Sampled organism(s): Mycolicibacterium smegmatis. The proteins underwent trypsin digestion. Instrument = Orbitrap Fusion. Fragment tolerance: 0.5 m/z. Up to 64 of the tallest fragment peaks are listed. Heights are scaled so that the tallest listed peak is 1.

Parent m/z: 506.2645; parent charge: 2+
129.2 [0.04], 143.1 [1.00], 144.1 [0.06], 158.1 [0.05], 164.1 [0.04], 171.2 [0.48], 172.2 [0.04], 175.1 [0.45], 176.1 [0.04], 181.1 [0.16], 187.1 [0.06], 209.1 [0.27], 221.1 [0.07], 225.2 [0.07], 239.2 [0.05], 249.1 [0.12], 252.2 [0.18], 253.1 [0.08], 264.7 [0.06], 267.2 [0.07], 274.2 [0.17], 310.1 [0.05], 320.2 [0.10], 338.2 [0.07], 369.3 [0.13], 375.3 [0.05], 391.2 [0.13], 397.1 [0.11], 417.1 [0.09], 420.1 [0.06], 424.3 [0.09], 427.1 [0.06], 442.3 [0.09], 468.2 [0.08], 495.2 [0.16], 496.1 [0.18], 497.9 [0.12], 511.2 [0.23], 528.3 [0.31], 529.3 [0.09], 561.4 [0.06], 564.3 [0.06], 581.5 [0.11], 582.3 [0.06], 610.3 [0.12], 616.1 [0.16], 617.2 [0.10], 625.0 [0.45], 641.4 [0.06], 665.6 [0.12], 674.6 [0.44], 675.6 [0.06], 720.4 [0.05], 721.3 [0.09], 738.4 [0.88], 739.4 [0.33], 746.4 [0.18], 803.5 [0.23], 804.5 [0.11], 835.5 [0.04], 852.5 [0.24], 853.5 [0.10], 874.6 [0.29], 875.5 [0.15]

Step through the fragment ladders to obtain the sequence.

The neutral mass calculated from the precursor m/z 506.2645 and charge 2+ is 1010.514 Da.

y series read C-terminus first; origin at water plus a proton (19.018):
y1 175.1: +156.1 = R
y2 274.2: +99.1 = V
y ion 561.4: +287.2 = a mass that would fit M + R, or T + W
y ion 674.6: +113.2 = L/I
y ion 803.5: +128.9 = E
y ion 874.6: +71.1 = A
Last y ion to MH+: 136.9 = H

The b ions, taken from the N-terminus, build up from a proton (1.007):
b2 209.1: +208.1 = a mass that would fit A + H
b3 338.2: +129.1 = E
b ion 738.4: +400.2 = a gap (residues unknown)
Last b ion to MH+ minus water: 255.1 = a mass that would fit R + V

These singly charged ions give only part of the sequence: HAEL<287.2>VR. Leu and Ile weigh the same, so both are written L.

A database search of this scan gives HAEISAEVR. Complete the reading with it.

287.2 Da is SAE, whose residues add up to 287.112.
The peptide's calculated mass is 1010.515 Da.

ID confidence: 99%
What each peak is: {"y1-NH3+": 158.1, "y1+": 175.1, "a2+": 181.1, "b2+": 209.1, "y2+": 274.2, "a3+": 310.1, "b3-H2O+": 320.2, "b3+": 338.2, "y5+": 561.4, "y6+": 674.6, "y6+ M+1": 675.6, "b7-H2O+": 720.4, "b7+": 738.4, "b7+ M+1": 739.4, "y7+": 803.5, "y7+ M+1": 804.5, "y8+": 874.6, "y8+ M+1": 875.5}